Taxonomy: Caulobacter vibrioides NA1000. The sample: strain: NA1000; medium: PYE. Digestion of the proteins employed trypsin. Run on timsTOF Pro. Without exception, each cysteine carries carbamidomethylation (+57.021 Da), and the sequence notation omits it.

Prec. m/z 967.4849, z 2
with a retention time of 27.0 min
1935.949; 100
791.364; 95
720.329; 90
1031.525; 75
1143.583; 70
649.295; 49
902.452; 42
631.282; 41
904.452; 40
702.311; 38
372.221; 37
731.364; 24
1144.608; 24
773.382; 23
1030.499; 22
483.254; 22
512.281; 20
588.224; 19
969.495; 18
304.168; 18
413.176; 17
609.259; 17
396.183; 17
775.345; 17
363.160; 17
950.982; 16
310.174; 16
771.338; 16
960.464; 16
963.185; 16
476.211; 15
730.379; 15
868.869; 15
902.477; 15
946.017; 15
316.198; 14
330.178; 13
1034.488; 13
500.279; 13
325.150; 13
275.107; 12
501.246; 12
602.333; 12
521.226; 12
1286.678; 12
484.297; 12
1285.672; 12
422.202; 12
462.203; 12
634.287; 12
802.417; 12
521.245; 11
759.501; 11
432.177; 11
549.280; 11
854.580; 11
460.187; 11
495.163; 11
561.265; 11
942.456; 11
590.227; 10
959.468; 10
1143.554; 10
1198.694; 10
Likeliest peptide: ASQAYQAALQTAQ[Deamidated]TQGPAK - very likely, 95%
Mods: deamidation on Q13; Monoisotopic mass: 1932.9541 Da; Precursor mass error: +0.6 ppm; Share of listed intensity explained: 42%; Cleavages seen: 9 of 18; Protein: Conserved hypothetical membrane protein (CCNA_01724, A0A0H3C8N5); Position in protein: 56-74; Organism: Caulobacter vibrioides; Measured neutral mass: 1932.955 Da
Fragment assignments:
372.221,y4
483.254,y5-NH3
500.279,y5
521.226,b5
631.282,b6-H2O
649.295,b6
702.311,b7-H2O
720.329,b7
730.379,y7
791.364,b8
902.452,y9
904.452,b9
1030.499,y10
1143.583,y11
1285.672,y13
1286.678,y13 13C